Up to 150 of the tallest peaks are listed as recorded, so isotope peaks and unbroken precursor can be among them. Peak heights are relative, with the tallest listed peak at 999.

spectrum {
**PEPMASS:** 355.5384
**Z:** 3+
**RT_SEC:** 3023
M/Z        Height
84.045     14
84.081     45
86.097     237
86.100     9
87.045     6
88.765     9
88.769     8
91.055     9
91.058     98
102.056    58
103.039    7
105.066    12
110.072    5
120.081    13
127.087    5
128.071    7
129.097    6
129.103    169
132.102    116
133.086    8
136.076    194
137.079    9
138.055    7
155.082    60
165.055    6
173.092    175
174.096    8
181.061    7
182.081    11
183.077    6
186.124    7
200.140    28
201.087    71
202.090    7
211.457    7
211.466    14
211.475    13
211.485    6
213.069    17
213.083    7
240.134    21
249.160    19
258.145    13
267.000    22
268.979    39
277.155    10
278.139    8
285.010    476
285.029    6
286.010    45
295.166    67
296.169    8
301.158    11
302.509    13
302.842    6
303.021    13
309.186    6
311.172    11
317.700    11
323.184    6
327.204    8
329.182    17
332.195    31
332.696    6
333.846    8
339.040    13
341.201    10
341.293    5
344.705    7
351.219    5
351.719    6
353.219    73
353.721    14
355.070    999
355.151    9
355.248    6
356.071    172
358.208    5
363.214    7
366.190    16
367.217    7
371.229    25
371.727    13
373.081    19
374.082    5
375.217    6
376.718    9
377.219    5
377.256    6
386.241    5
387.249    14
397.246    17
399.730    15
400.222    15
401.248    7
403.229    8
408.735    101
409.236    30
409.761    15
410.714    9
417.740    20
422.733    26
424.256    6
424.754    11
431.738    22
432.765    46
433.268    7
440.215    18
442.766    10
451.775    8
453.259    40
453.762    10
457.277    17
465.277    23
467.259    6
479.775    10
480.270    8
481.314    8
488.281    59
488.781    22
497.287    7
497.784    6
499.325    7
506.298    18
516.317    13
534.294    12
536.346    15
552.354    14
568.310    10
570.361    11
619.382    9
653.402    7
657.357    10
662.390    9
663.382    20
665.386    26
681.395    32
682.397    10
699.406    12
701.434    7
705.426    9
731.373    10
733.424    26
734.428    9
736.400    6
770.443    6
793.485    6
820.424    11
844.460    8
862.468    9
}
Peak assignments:
imm. L/I: 86.097
imm. Y: 136.076
a2: 173.092
y1: 132.102
EKI-H2O internal: 353.219
b2: 201.087
y2: 295.166
y8-H2O++: 488.281
imm. E: 102.056
y7++: 432.765
imm. K-NH3: 84.081
y5: 665.386
EKI internal: 371.229
y8-H2O++ isotope: 488.781
y6++: 397.246
b6++: 329.182
AKEK internal: 457.277
y4: 536.346
b4: 400.222
imm. E-H2O: 84.045
EKIY internal: 534.294
b6: 657.357
y2-H2O: 277.155
imm. Y isotope: 137.079
b7-H2O++: 376.718
a2 isotope: 174.096
y2 isotope: 296.169
y7++ isotope: 433.268
b2 isotope: 202.090
y8++: 497.287
KEKI internal: 499.325
y8++ isotope: 497.784
b2-H2O: 183.077
b7: 770.443
y6: 793.485
b8++: 467.259
b7-H2O++ isotope: 377.219
KEK internal: 386.241
Peptide: AEAKEKIYL (confidence 0.99)
Modified residues: none | Elemental formula: C49H81N11O15 | Calculated mass: 1063.5914 Da | Intensity explained: 30% | Backbone bonds with an ion: 8 of 8 | Source protein: Leucine--tRNA ligase, cytoplasmic (LARS1, Q9P2J5) | Stretches of unproven order: none

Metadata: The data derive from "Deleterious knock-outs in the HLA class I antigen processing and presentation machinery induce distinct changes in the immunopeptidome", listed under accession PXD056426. The material is from Homo sapiens. The sample: strain: HAP1; material: cultured cells; extract: HLA class I immunopeptides (W6/32 immunoprecipitation). A protease was not used on the sample before the peptides were measured. Instrument = Q Exactive HF; fragmentation = HCD.